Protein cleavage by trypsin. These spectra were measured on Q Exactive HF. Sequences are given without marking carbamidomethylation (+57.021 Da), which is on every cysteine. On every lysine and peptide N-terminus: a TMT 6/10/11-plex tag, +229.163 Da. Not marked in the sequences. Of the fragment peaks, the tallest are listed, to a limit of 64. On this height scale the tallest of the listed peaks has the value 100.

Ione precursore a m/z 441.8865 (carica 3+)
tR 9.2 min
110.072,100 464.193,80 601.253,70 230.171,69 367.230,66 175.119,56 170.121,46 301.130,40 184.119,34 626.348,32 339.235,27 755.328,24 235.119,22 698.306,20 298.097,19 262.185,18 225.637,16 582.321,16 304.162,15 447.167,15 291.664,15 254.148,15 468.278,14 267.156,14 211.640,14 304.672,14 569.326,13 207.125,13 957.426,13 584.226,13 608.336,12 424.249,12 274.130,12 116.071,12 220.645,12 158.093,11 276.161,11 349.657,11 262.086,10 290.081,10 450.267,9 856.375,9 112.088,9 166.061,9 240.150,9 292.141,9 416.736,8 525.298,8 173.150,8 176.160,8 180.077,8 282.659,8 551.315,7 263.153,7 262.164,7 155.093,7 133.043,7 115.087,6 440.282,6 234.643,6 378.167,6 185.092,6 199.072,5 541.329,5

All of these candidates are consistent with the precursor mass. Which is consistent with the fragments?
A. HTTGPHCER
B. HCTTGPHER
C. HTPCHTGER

It is A, HTTGPHCER. Matched b and y ions per candidate: 17 for A, 5 for B and 8 for C.

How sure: 0.99
Peak labels: 175.119 [y1] | 304.162 [y2] | 464.193 [y3] | 601.253 [y4] | 301.130 [y4++] | 698.306 [y5] | 349.657 [y5++] | 755.328 [y6] | 378.167 [y6++] | 856.375 [y7] | 957.426 [y8] | 367.230 [b1] | 184.119 [b1++] | 468.278 [b2] | 234.643 [b2++] | 569.326 [b3] | 626.348 [b4] | 158.093 [y1-NH3] | 447.167 [y3-NH3] | 584.226 [y4-NH3] | 450.267 [b2-H2O] | 225.637 [b2-H2O++] | 551.315 [b3-H2O] | 276.161 [b3-H2O++] | 608.336 [b4-H2O] | 304.672 [b4-H2O++] | 339.235 [a1] | 440.282 [a2] | 541.329 [a3] | 207.125 [internal PH-CO] | 235.119 [internal PH] | 262.086 [internal CE-CO] | 290.081 [internal CE] | 292.141 [internal GPH] | 298.097 [internal HC] | 110.072 [H immonium] | 112.088 [R-NH3 immonium] | 133.043 [C(cam) immonium] | 230.171 [intact tag]